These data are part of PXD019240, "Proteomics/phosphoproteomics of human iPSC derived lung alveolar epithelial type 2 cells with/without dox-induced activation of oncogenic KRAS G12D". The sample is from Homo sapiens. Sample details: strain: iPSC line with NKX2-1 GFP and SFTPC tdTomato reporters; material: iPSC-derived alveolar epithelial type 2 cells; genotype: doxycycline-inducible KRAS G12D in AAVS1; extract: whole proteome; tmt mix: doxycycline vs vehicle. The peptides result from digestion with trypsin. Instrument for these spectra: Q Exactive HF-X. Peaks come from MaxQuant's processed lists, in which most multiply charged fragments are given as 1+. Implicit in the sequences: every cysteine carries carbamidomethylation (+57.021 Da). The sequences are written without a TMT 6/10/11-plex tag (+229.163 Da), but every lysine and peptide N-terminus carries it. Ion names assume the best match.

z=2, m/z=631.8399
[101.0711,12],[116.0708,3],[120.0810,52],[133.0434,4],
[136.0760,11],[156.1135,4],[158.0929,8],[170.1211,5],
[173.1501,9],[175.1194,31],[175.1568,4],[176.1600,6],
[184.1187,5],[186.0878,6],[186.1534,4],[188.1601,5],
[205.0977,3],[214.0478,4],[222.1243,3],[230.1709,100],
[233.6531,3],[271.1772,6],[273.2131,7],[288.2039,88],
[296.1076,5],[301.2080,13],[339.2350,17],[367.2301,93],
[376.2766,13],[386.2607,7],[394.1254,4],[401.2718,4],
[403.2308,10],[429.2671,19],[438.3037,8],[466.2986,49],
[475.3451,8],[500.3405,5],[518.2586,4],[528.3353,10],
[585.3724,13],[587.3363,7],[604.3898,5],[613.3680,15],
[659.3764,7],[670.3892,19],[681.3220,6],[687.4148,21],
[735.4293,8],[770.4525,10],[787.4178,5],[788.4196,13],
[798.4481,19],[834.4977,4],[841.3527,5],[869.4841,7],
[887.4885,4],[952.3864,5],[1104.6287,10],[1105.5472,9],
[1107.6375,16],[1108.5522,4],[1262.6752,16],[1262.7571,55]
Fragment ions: {"y1": 175.1194, "b5": 787.4178, "y1-NH3": 158.0929, "precursor": 1262.6752, "cleaved tag": 230.1709}
Match: LNNSELMGR (moderate, 65%)